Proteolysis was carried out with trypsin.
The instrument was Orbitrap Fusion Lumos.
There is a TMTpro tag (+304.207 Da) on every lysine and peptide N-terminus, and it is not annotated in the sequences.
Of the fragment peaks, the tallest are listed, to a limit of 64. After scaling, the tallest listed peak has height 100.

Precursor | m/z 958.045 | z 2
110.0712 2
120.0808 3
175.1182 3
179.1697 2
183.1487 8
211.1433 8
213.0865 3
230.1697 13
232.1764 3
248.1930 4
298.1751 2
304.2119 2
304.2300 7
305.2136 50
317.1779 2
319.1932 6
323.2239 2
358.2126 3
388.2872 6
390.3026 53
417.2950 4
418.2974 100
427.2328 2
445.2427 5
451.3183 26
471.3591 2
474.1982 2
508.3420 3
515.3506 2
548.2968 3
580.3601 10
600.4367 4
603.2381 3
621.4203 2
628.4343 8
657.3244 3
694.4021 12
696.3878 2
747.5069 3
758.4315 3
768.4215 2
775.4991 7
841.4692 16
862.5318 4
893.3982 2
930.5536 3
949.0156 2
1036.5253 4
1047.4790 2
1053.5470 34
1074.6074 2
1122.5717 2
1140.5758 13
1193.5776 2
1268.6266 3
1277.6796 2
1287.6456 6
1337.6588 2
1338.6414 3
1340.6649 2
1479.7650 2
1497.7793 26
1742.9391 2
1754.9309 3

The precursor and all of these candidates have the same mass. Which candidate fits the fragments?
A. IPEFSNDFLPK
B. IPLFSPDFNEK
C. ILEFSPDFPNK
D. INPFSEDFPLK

B

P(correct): 0.99
Labelled peaks: imm(F) = 120.0808, int(PL-CO) = 183.1487, int(PL) = 211.1433, int(PD) = 213.0865, cleaved tag = 305.2136, int(PLF) = 358.2126, a1 = 390.3026, b1 = 418.2974, int(PLFS) = 445.2427, y1 = 451.3183, int(PDFN) = 474.1982, b2 = 515.3506, y2 = 580.3601, a3 = 600.4367, int(PDFNE) = 603.2381, b3 = 628.4343, int(PLFSPD) = 657.3244, y3 = 694.4021, a4 = 747.5069, b4 = 775.4991, y4 = 841.4692, b5 = 862.5318, y6-NH3 = 1036.5253, y6 = 1053.5470, b7 = 1074.6074, y7-H2O = 1122.5717, y7 = 1140.5758, y8 = 1287.6456, y10-H2O = 1479.7650, y10 = 1497.7793